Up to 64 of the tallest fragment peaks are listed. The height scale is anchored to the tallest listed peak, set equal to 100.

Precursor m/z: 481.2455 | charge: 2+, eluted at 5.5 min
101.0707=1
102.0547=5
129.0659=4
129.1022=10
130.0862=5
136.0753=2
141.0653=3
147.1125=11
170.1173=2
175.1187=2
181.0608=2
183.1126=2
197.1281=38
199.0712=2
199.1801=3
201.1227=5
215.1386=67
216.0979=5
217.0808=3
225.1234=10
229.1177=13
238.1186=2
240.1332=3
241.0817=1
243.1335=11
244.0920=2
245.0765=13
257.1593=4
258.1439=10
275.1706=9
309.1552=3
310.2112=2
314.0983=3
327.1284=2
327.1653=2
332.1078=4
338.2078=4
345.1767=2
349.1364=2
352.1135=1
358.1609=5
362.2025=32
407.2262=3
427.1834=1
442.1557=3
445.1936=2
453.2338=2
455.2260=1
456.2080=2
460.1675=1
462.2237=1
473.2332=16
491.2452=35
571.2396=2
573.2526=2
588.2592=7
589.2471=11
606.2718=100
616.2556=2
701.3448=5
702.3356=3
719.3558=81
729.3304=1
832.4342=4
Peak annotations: Imm-Q = 101.0707 | a1 = 102.0547 | y1-H2O = 129.1022 | y1-NH3 = 130.0862 | y1 = 147.1125 | int ES-H2O = 199.0712 | int LD-CO = 201.1227 | a2 = 215.1386 | int SQ = 216.0979 | int ES = 217.0808 | b2-H2O = 225.1234 | int LD = 229.1177 | b2 = 243.1335 | int DE = 245.0765 | y2-H2O = 257.1593 | y2-NH3 = 258.1439 | y2 = 275.1706 | int DES-H2O = 314.0983 | int DES = 332.1078 | b3-H2O = 338.2078 | y3-NH3 = 345.1767 | int LDE = 358.1609 | y3 = 362.2025 | int LDES = 445.1936 | b4-H2O = 453.2338 | int DESQ = 460.1675 | y4-H2O = 473.2332 | y4 = 491.2452 | y5-H2O = 588.2592 | y5-NH3 = 589.2471 | y5 = 606.2718 | y6-H2O = 701.3448 | y6-NH3 = 702.3356 | y6 = 719.3558 | y7 = 832.4342
Leading candidate: ELLDESQK
Posterior probability: 99%
Alternatives: none found
Mods: none
Chemical formula: C40H68N10O17
Theoretical neutral mass: 960.4764 Da
Error: +0.1 ppm
Matched intensity: 84%
Bond coverage: 7 of 7
Neutral mass: 960.476 Da

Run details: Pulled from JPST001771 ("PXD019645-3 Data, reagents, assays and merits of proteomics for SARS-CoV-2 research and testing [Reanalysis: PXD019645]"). Experimental condition: material: cells. Proteins were subjected to digestion with trypsin. Instrument: Orbitrap Fusion Lumos.